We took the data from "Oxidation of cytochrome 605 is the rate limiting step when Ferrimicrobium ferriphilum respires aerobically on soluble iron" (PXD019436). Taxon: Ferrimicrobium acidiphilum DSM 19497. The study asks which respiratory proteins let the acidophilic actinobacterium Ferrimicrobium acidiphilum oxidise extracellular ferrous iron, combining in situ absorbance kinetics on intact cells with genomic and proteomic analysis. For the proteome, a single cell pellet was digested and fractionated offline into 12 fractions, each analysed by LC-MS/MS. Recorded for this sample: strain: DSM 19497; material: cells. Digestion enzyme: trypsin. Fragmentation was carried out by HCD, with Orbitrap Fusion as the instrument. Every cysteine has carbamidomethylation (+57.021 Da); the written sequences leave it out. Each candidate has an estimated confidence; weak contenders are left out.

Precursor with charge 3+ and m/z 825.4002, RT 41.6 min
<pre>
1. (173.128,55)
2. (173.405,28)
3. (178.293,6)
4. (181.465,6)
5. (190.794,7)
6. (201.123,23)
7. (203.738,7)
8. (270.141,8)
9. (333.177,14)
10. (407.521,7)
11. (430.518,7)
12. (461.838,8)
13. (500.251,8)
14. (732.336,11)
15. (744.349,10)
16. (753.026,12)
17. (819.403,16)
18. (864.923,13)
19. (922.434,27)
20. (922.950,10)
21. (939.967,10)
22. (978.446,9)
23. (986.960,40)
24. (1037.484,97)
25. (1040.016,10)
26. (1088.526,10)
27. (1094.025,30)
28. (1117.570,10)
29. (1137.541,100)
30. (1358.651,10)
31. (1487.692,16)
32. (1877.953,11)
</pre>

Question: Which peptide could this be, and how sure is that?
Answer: SLSLTEDQIELQQWAHDFADK
Confidence: 0.99
Close rivals: n/a

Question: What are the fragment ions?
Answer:
a2: 173.128
b2: 201.123
b3-H2O: 270.141
y3: 333.177
y6: 732.336
y12++: 744.349
precursor-H2O+++: 819.403
y14++: 864.923
y15++: 922.434
y16-NH3++: 978.446
y16++: 986.960
y17++: 1037.484
y18++: 1094.025
y19++: 1137.541
y11: 1358.651
y12: 1487.692

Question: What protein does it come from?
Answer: Acyl-CoA dehydrogenase (acdA4, A0A0D8FTX5), residues 5 to 25.

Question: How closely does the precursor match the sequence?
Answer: The theoretical value, m/z 825.3993, yields a relative error of +1.1 ppm.

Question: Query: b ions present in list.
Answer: b2.

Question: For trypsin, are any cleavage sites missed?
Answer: No site was missed.